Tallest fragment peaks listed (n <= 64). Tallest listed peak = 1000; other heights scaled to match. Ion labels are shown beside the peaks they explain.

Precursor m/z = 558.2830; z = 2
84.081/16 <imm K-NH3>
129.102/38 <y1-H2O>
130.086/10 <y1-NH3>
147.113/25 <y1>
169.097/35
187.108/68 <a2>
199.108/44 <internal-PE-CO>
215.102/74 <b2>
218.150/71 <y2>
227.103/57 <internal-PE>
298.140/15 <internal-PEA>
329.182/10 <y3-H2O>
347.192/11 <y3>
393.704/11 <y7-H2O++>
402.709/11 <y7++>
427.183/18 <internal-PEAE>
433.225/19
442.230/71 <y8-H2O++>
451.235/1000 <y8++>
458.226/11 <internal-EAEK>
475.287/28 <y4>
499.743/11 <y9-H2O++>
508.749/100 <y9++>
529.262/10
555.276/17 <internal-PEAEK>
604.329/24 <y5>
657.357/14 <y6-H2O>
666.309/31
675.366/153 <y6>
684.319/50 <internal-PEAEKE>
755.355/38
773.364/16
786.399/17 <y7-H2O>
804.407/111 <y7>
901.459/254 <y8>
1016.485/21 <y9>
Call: VDPEAEKEAK (prob. 99%)
Elemental formula: C47H78N12O19
Calculated monoisotopic mass: 1114.5506 Da
Precursor error: +0.7 ppm
Matched intensity: 94%
Backbone bonds with an ion: 9 of 9
Source protein: Eukaryotic translation initiation factor 5B (TGME49_214270, S8GDQ5)
Residues whose order the peaks leave open: none

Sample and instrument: The sample material stems from Toxoplasma gondii ME49. Sample conditions: strain: ME49; extract: in-gel tryptic digest. Proteolysis: trypsin. The instrument used was Orbitrap Eclipse.